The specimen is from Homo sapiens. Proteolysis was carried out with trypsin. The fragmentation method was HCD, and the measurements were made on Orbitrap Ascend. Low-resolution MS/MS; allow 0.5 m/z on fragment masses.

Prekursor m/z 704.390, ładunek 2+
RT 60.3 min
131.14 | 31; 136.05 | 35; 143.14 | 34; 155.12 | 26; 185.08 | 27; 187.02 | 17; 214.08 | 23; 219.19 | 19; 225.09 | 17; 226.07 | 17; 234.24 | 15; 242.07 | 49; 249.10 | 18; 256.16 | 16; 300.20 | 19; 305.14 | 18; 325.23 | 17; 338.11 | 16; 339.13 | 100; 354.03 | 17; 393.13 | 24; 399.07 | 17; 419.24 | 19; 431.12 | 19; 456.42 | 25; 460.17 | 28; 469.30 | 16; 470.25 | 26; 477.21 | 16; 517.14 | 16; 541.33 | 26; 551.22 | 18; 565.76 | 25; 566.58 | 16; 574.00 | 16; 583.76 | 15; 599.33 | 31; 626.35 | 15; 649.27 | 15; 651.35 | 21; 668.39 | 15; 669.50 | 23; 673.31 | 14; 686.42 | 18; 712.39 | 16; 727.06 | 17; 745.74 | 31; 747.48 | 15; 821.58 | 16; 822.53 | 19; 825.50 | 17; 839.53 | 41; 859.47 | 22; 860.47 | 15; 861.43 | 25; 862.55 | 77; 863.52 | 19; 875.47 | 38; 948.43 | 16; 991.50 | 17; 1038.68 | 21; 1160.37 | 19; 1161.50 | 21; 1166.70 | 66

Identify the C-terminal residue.
Lysine (K).

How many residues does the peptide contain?
It has 11 residues.

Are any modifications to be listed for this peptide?
Yes. The peptide carries the following: a heavy SILAC label on K11.

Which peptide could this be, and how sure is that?
LQQYYIFIPSK[+8.0142] (confidence 99%)

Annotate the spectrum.
155.12: y1, 339.13: y3, 599.33: y5, 300.20: y5²⁺, 712.39: y6, 875.47: y7, 1038.68: y8, 1166.70: y9, 583.76: y9²⁺, 214.08: a2, 225.09: b2-NH3 or y2-NH3, 242.07: y2 or b2, 136.05: immonium Y

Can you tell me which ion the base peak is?
The annotation at m/z 339.13 is y3, which stands for the last 3 residues (PSK), charge 1+.

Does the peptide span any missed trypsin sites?
Missed cleavages: none.